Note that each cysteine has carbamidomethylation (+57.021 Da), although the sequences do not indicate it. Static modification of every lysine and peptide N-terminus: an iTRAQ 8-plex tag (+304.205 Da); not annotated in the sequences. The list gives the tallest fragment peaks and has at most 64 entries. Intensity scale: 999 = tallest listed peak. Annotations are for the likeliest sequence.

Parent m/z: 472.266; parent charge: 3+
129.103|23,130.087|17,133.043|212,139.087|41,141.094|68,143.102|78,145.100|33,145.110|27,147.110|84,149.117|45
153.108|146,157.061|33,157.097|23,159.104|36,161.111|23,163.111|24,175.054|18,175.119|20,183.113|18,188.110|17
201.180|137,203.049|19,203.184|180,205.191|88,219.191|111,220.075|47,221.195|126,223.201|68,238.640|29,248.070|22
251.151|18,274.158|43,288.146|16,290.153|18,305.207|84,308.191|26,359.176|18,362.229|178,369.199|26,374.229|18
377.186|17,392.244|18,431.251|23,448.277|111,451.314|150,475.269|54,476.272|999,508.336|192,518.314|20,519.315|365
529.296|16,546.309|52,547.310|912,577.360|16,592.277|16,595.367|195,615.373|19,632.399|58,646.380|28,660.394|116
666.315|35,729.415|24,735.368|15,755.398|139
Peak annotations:
imm. C(cam) 133.04
internal CS-CO 220.08
internal CS 248.07
intact tag 305.21
b1 362.23
y4-H2O^2 369.20
a2 448.28
y1 451.31
b2 476.27
y2 508.34
a3 519.32
b3-H2O 529.30
b3 547.31
y3-H2O 577.36
y3 595.37
a4 632.40
b4 660.39
y4 755.40
Candidates, best first: {"GNAICSGK": "firm"}
Elemental formula: C45[13C]14H103N17[15N]2O18S
Calculated mass: 1413.7860 Da
Matched intensity: 66%
Bond coverage: 7 of 7

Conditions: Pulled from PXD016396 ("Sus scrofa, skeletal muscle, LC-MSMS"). The material is from Sus scrofa domesticus. Muscle lysed in SDS/urea buffer with PMSF, reduced with TCEP, alkylated with iodoacetamide, trypsin digested, iTRAQ 8-plex labelled, pooled and fractionated; nano-LC-MS/MS on an Orbitrap instrument. Experimental condition: run type: fraction series; strain: Duroc x Landrace x Large White crossbred; material: longissimus dorsi skeletal muscle; multiplexed diets: control (1.31% lysine), lysine deficiency (0.83% lysine), lysine rescue, pooled reference; fraction: 12. The digestion used trypsin. Fragmentation by HCD; spectra measured on Orbitrap Fusion.